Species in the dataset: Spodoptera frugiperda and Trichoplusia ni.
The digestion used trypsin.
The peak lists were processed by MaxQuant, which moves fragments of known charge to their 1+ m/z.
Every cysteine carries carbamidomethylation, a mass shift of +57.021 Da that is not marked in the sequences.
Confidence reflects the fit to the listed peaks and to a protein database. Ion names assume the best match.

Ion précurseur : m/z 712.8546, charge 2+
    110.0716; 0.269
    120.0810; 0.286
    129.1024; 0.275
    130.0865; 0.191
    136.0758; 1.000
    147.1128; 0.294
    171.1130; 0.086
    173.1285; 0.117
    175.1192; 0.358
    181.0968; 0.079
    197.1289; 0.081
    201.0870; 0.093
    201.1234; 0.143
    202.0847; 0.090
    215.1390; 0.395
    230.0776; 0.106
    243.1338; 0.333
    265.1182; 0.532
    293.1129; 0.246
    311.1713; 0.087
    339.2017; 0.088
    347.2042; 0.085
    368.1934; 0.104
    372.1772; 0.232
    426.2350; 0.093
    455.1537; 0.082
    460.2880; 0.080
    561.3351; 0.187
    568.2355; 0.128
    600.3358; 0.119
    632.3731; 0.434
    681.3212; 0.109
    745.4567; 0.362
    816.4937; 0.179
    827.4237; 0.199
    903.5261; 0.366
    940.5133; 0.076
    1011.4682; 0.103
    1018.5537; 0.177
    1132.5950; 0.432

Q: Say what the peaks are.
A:
imm. Y	136.0758
y1	175.1192
int. TL-H2O	197.1289
int. TL	215.1390
int. ND	230.0776
a2	265.1182
b2	293.1129
y3	347.2042
y4	460.2880
y5	561.3351
y6	632.3731
y7	745.4567
y8	816.4937
y9	903.5261
y10	1018.5537
y11	1132.5950

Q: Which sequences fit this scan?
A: YENDSALATLATR
Probability correct: 0.99
Other possibilities: none found